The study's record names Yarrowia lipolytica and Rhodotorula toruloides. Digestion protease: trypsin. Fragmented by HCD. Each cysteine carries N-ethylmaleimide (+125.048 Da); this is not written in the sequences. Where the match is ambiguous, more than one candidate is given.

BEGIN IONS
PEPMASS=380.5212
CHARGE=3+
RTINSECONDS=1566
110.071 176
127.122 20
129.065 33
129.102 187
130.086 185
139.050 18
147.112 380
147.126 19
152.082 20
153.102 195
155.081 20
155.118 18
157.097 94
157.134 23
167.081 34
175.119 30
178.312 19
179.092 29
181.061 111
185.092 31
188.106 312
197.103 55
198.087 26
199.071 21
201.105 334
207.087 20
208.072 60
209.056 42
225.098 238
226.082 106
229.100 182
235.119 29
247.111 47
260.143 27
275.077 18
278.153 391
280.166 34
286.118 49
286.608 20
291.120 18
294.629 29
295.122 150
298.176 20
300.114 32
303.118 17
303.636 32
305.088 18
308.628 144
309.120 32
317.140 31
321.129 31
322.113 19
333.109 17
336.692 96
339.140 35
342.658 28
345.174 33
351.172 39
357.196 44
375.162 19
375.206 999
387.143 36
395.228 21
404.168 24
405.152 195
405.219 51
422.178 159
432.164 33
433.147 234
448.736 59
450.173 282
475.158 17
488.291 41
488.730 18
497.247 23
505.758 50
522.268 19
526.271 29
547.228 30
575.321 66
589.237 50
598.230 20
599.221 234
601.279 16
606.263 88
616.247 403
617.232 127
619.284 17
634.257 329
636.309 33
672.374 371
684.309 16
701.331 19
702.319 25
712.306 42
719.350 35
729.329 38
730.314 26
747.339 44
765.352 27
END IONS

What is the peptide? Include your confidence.
ENSHPSIPMK
Conf.: secure

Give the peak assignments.
* 375.206 = y3
* 278.153 = y2
* 147.112 = y1
* 672.374 = y6
* 201.105 = internal PM-CO
* 634.257 = b6-H2O
* 188.106 = y3^2+
* 450.173 = b4-H2O
* 225.098 = internal SH
* 129.102 = y1-H2O
* 130.086 = y1-NH3
* 229.100 = internal PM
* 110.071 = immonium H
* 226.082 = b2-H2O
* 336.692 = y6^2+
* 157.097 = internal PS-CO
* 575.321 = y5
* 448.736 = y8^2+
* 197.103 = internal SH-CO
* 405.219 = y7^2+
* 505.758 = y9^2+
* 747.339 = b7-H2O
* 357.196 = y3-H2O
* 488.291 = y4
* 339.140 = internal NSH
* 280.166 = internal PSI-H2O
* 167.081 = internal PS-H2O
* 185.092 = internal PS
* 321.129 = internal NSH-H2O
* 547.228 = b5-H2O
* 526.271 = internal PSIPM
* 235.119 = internal HP
* 260.143 = y2-H2O
* 765.352 = b7
* 497.247 = y9-NH3^2+
* 395.228 = internal PSIP
* 298.176 = internal PSI
* 207.087 = internal SH-H2O